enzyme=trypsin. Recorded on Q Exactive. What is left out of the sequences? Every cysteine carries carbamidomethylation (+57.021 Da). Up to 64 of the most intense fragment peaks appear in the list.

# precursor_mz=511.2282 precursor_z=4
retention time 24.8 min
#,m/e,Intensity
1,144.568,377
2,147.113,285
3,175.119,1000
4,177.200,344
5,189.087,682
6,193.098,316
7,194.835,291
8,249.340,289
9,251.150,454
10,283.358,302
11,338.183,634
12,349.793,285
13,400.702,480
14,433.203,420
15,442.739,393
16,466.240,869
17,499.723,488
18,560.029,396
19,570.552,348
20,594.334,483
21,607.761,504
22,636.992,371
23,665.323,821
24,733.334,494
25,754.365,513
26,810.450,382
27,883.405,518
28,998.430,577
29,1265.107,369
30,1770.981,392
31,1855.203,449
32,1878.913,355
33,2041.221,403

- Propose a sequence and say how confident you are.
  IIHEDGYSEDECKQYR (99%)

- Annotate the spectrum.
  175.119 y1 | 338.183 y2 | 466.240 y3 | 594.334 y4 | 754.365 y5 | 883.405 y6 | 998.430 y7 | 499.723 y7²⁺ | 607.761 y9²⁺ | 665.323 b6 | 433.203 y6-H2O²⁺ | 251.150 IH internal

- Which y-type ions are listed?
  y1, y2, y3, y4, y5, y6, y7 and y9.